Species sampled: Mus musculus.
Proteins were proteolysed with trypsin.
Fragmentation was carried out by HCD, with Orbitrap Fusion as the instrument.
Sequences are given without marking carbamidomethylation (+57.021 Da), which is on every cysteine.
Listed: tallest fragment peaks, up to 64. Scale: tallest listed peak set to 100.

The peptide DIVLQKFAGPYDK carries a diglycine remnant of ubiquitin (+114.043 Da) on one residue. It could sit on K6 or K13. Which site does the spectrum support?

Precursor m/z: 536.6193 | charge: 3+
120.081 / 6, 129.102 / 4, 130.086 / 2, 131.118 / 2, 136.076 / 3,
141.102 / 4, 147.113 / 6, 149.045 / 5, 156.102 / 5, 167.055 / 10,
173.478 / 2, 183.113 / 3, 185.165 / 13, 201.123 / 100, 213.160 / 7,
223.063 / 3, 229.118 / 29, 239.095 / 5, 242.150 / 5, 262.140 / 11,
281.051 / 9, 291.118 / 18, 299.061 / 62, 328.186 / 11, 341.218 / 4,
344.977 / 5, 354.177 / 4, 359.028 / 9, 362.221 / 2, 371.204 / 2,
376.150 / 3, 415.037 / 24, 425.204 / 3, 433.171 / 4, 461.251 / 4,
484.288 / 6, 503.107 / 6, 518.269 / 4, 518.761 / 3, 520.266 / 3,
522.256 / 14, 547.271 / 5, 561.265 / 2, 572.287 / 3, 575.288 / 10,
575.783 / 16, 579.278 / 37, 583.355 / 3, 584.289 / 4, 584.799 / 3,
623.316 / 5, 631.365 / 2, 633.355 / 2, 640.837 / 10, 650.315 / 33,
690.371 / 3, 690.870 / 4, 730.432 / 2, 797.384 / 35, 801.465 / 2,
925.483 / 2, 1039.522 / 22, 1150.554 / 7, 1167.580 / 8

The modification lies on K6, hence DIVLQK[+114.0429]FAGPYDK. A modification at K6 accounts for y5+ at 579.278, y6+ at 650.315 and y7+ at 797.384, whereas one at K13 does not.

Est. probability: 0.99
What each peak is: 147.113: y1+; 262.140: y2+; 425.204: y3+; 522.256: y4+; 579.278: y5+; 650.315: y6+; 797.384: y7+; 1039.522: y8+; 520.266: y8++; 1167.580: y9+; 584.289: y9++; 640.837: y10++; 690.371: y11++; 229.118: b2+; 328.186: b3+; 129.102: y1-H2O+; 130.086: y1-NH3+; 561.265: y5-H2O+; 1150.554: y9-NH3+; 575.288: y9-H2O++; 575.783: y9-NH3++; 201.123: a2+; 185.165: internal-IV-CO; 213.160: internal-IV; 242.150: internal-LQ; 341.218: internal-VLQ; 371.204: internal-QK[+114.0429]; 376.150: internal-PYD; 433.171: internal-GPYD; 461.251: internal-K[+114.0429]FA; 484.288: internal-LQK[+114.0429]; 518.269: internal-QK[+114.0429]F; 583.355: internal-VLQK[+114.0429]; 120.081: imm(F); 136.076: imm(Y); 690.870: y11++ M+1